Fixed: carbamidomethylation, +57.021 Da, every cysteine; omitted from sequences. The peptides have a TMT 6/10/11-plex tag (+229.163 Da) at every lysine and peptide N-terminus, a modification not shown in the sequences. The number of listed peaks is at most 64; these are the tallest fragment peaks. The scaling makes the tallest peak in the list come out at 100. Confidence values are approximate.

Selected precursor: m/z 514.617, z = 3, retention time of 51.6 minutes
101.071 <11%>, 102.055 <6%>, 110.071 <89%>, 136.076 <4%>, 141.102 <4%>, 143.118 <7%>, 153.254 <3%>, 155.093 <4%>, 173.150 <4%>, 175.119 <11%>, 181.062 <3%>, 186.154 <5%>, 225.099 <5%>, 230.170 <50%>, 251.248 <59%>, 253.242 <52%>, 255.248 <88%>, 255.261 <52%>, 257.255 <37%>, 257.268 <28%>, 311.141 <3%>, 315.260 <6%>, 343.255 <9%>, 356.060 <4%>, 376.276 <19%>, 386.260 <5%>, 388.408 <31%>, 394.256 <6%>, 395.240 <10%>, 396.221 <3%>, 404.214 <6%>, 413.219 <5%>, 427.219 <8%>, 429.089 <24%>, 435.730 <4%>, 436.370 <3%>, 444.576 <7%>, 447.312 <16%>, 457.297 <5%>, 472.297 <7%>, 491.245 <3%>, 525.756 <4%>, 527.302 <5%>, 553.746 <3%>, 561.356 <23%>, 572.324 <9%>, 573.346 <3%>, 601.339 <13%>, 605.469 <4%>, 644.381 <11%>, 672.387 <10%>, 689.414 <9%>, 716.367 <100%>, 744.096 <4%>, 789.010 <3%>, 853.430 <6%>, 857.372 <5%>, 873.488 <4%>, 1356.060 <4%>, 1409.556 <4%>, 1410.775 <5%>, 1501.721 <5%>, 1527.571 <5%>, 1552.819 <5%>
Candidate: LEEDHQNAK (confidence 99%)
PTMs: only the fixed ones
Formula: C60[13C]8H110N16[15N]2O22
Monoisotopic mass: 1540.8251 Da
Bond coverage: 8 of 8
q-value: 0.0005
Source protein: Threonine aldolase 1 (A0A3Q2DHE5)
Protein positions: 307-315
Protein's organism: Cyprinodon variegatus
Peak identities: [(716.367, "b4"), (110.071, "imm(H)"), (230.170, "tag ion"), (561.356, "y3"), (376.276, "y1"), (447.312, "y2"), (601.339, "b3"), (101.071, "imm(Q)"), (672.387, "y4-NH3"), (689.414, "y4"), (343.255, "b1"), (427.219, "b5 2+"), (472.297, "b2"), (315.260, "a1"), (853.430, "b5"), (102.055, "imm(E)"), (491.245, "b6 2+"), (573.346, "a3")]

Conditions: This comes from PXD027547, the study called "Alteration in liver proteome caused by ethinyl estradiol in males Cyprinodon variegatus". The sample was prepared from Cyprinodon variegatus. The sample: run type: fraction series; material: liver; sex: male; TMT mix: 5 ethinyl estradiol 100 ng/L pools and 5 solvent control (DMSO) pools; time: 7 days exposure. Peptides were generated by digestion with trypsin. Recorded on LTQ Orbitrap Elite.